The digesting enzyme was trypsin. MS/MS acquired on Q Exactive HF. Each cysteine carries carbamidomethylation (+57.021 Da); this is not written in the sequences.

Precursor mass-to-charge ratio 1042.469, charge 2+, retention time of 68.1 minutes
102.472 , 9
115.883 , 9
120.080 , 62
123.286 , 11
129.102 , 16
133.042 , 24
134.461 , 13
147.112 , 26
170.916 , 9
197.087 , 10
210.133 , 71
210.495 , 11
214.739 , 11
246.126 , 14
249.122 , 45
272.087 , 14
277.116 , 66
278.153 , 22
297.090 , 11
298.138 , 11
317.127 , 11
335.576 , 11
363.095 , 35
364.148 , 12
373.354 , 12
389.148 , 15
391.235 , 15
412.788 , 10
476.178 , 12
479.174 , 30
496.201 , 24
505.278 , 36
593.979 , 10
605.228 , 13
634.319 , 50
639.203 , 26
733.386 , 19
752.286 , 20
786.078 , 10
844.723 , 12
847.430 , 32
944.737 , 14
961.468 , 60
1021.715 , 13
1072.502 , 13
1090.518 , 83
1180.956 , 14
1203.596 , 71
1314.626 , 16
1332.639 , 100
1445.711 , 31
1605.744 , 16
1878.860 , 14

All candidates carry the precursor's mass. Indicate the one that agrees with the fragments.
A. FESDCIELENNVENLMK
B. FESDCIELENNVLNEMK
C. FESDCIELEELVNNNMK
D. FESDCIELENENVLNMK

A.

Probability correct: 0.99
Fragment ions: Imm-F 120.080; y1-H2O+ 129.102; Imm-C(cam) 133.042; y1+ 147.112; a2+ 249.122; b2+ 277.116; y2+ 278.153; internal SDC 363.095; b3+ 364.148; internal DCI 389.148; y3+ 391.235; internal SDCI 476.178; b4+ 479.174; y4+ 505.278; y5+ 634.319; b5+ 639.203; y6+ 733.386; b6+ 752.286; y7+ 847.430; y8+ 961.468; y9-H2O+ 1072.502; y9+ 1090.518; y10+ 1203.596; y11-H2O+ 1314.626; y11+ 1332.639; y12+ 1445.711; y13+ 1605.744